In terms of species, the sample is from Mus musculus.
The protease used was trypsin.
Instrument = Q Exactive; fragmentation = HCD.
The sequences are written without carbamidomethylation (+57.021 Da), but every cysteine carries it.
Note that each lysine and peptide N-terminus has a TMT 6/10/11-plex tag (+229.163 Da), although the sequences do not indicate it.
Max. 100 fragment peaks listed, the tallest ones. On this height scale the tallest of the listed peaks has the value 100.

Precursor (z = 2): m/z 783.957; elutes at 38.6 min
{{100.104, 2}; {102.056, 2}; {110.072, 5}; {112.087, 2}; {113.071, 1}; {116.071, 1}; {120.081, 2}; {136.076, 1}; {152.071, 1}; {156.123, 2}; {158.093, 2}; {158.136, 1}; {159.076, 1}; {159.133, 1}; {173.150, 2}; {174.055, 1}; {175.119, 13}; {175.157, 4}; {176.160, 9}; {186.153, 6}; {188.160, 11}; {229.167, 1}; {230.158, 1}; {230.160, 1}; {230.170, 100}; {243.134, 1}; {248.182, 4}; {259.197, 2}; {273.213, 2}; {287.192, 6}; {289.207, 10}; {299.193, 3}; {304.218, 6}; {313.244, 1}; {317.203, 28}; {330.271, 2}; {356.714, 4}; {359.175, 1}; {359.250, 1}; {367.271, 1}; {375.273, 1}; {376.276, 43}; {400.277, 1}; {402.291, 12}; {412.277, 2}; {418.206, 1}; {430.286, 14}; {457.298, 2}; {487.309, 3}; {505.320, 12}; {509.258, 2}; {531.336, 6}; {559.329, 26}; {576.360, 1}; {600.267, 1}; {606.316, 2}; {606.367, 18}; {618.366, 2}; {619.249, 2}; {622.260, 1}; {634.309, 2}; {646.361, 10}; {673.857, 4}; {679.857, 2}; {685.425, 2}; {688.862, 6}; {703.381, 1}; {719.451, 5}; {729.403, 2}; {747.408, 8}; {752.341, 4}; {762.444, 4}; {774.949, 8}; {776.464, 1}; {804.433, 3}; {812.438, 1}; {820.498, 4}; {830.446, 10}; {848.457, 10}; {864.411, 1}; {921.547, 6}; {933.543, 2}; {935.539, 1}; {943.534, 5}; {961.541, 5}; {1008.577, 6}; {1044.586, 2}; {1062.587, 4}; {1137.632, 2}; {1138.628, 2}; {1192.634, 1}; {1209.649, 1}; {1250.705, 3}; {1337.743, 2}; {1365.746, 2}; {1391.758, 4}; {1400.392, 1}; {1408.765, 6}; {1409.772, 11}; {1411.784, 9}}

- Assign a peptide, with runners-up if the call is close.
  SLESTTLTEK (confidence 99%)

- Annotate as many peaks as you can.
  {"y1": 376.28, "y2": 505.32, "y3": 606.37, "y4": 719.45, "y5": 820.50, "y6": 921.55, "y7": 1008.58, "y9": 1250.71, "b1": 317.20, "b2": 430.29, "b3": 559.33, "b4": 646.36, "b5": 747.41, "b6": 848.46, "b7": 961.54, "b8": 1062.59, "y1-NH3": 359.25, "y2-H2O": 487.31, "b2-H2O": 412.28, "b5-H2O": 729.40, "b6-H2O": 830.45, "b7-H2O": 943.53, "b8-H2O": 1044.59, "a1": 289.21, "a2": 402.29, "a3": 531.34, "a4": 618.37, "a7": 933.54, "p-H2O 2+": 774.95, "int(LE)": 243.13, "E immonium": 102.06, "whole tag": 230.17}

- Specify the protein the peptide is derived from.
  Cysteine and glycine-rich protein 2 (Csrp2, P97314), residues 152 to 161; number of other genes with the same peptide: 1.

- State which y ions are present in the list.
  y1, y2, y3, y4, y5, y6, y7 and y9.